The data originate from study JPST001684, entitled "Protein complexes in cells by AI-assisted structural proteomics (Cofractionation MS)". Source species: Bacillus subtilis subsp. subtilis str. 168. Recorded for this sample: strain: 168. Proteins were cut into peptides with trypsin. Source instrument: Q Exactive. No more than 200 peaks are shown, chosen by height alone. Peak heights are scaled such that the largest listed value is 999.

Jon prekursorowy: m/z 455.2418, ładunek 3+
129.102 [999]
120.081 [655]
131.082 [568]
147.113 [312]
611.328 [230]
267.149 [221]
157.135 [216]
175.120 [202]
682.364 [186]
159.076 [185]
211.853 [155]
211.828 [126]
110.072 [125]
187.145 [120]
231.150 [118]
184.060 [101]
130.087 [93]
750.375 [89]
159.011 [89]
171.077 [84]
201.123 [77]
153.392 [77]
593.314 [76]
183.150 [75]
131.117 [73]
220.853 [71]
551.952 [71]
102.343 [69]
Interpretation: KFFSTAAGEHLR (0.90)
Modifications: none
Molecular formula: C62H94N18O17
Theoretical neutral mass: 1362.7044 Da
Precursor error: -0.6 ppm
Intensity explained: 27%
Backbone bonds with an ion: 3 of 11
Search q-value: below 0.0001
Observed mass: 1362.704 Da
Matched peaks:
175.120  y1
611.328  b5
682.364  b6
593.314  b5-18
110.072  imm(H)
120.081  imm(F)